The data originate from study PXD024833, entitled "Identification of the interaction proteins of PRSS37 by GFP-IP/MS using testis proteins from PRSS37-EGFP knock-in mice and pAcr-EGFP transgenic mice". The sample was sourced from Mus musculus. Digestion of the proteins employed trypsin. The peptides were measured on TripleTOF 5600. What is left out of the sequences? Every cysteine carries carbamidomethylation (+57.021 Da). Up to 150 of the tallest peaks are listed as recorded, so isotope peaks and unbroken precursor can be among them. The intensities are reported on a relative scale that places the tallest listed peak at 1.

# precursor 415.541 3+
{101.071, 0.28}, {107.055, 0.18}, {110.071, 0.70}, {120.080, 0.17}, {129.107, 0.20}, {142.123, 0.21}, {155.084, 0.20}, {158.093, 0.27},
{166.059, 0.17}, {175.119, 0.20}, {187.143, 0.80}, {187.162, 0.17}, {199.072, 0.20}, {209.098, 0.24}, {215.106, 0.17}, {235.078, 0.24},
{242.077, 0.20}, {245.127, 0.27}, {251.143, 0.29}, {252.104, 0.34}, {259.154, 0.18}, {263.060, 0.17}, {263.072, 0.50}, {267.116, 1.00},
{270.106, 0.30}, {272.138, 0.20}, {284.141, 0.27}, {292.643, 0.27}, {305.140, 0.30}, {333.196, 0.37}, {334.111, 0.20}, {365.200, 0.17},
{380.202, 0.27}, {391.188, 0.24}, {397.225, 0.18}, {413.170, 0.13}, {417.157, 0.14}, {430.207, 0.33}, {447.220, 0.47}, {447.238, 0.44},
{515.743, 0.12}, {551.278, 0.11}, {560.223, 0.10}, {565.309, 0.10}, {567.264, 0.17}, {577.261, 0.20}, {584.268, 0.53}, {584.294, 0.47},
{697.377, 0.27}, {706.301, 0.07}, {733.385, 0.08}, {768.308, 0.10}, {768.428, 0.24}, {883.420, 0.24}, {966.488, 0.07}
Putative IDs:
* TIM[Oxidation]DALHNASR: almost certain
Modified residues: oxidation on M3; Molecular formula: C50H85N17O18S; Monoisotopic mass: 1243.5979 Da; Explained intensity: 36%; Bonds covered: 7 of 10; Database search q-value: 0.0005; Species: Mus musculus; Neutral mass: 1243.601 Da; Residues whose order the peaks leave open: T1-I2, N8-S10
Explained peaks:
187.143	a2
110.071	imm. H
584.294	y5
447.238	y4
430.207	y4-NH3
245.127	y2-NH3
284.141	y5-NH3^2
292.643	y5^2
158.093	y1-NH3
697.377	y6
768.428	y7
883.420	y8
175.119	y1
334.111	int(M[Oxidation]DA)
567.264	y5-NH3
515.743	y9^2